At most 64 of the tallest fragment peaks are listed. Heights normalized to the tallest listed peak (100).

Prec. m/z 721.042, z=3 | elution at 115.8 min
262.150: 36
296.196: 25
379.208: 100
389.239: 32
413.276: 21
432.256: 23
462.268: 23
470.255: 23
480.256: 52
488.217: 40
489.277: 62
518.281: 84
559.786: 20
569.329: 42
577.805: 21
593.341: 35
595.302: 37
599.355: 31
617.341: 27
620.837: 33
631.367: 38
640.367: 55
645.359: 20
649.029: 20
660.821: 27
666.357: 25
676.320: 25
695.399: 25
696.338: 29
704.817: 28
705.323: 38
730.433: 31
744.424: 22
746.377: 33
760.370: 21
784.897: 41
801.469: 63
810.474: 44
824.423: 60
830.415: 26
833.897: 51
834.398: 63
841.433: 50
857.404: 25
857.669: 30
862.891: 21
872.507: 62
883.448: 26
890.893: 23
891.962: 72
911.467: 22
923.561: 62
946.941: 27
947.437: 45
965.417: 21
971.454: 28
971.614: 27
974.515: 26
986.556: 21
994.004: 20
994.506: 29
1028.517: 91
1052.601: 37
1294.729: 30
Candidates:
1) DVTQENGALLIADEVITGFR 60%
2) none of these 40%
Precursor neutral mass: 2160.104 Da
Assigned peaks: 379.208 y3; 480.256 y4; 593.341 y5; 617.341 y11²⁺

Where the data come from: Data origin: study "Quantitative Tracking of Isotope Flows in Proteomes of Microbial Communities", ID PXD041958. The study develops a proteomic stable isotope probing method that identifies and quantifies 15N incorporation into thousands of proteins from microbial community samples. It was validated with acid mine drainage biofilm standards of known 15N enrichment and then used to follow 15N flow from established into regrowing biofilms over time. These runs are repeat injections of one dynamic SIP sample at the first time point. The sample: organism: acid mine drainage microbial community; material: biofilm; time: time point 0; setting: laboratory bioreactor, 40 °C, aerobic. Digestion enzyme: trypsin. Which instrument and fragmentation? LTQ Orbitrap Velos and CID.